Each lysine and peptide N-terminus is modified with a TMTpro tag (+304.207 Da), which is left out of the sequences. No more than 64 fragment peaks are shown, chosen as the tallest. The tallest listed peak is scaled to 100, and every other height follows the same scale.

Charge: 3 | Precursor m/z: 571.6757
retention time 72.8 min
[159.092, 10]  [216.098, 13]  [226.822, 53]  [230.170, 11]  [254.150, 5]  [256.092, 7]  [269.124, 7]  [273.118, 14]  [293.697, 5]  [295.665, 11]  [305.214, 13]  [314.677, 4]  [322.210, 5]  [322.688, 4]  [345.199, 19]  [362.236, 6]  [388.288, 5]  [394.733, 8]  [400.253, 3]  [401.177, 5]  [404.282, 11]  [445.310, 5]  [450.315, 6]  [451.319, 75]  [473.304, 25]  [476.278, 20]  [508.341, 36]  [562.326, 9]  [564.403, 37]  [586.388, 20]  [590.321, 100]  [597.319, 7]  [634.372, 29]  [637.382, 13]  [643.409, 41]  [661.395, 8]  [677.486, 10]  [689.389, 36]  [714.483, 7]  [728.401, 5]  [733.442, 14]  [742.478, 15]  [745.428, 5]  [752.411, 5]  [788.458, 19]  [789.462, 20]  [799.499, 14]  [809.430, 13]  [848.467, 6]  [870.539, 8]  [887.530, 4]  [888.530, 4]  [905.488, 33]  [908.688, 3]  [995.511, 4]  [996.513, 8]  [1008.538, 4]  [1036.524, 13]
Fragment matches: y_1 at 451.319, y_2 at 564.403, y_3 at 677.486, b_1 at 404.282, b_3 at 634.372, b_4 at 733.442, b_5 at 848.467, b_6 at 905.488, b_7 at 1036.524, a_7 at 1008.538, tag ion at 305.214
Candidates: {"VTEVN[+0.9840]GMLIK": "99%"}
PTMs: deamidation on N5
Monoisotopic mass: 1712.0039 Da
Matched intensity: 27%
Backbone bonds with an ion: 8 of 9
From protein: Flagellum-specific ATP synthase (fliI, Q6MHY3)
Residues: 27-36
Stretches of unproven order: T2-E3

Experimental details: Proteolytic enzyme: trypsin. Instrument = Orbitrap Fusion Lumos.